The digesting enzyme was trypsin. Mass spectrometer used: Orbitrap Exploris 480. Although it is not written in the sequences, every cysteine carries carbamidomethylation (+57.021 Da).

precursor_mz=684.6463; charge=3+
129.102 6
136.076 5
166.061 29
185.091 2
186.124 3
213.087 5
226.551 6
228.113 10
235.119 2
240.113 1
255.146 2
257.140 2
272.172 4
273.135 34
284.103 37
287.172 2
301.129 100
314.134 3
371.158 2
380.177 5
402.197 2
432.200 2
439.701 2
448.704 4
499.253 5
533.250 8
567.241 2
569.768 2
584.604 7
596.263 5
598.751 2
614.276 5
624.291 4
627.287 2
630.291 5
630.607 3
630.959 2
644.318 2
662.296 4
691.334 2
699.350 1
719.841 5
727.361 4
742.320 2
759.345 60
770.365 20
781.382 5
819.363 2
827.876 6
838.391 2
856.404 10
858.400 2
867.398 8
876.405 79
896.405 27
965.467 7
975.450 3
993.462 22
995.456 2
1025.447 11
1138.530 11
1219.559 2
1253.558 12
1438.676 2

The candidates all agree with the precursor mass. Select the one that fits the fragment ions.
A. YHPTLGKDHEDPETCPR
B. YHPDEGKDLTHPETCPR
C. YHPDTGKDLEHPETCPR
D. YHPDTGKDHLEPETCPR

The peptide is YHPDTGKDLEHPETCPR (C). In terms of matched b and y ions, the counts are 9 for A, 12 for B, 20 for C and 17 for D.

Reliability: 99%
Assigned peaks: y2 272.172, y3 432.200, y4 533.250, y5 662.296, y6 759.345, y6++ 380.177, y7 896.405, y7++ 448.704, y8 1025.447, y9 1138.530, y9++ 569.768, y10 1253.558, y10++ 627.287, y11++ 691.334, y12 1438.676, y12++ 719.841, y13++ 770.365, y14++ 827.876, y15++ 876.405, y15+++ 584.604, y16+++ 630.291, b2 301.129, y2-NH3 255.146, y6-NH3 742.320, y7-H2O++ 439.701, y14-NH3++ 819.363, y15-H2O++ 867.398, a2 273.135, internal-PD-CO 185.091, internal-GK 186.124, internal-PD 213.087, internal-HP 235.119, internal-TGK 287.172, internal-PDT 314.134, internal-PDTG 371.158, internal-DTGK 402.197, internal-PDTGK 499.253, internal-PDTGKD 614.276, immonium Y 136.076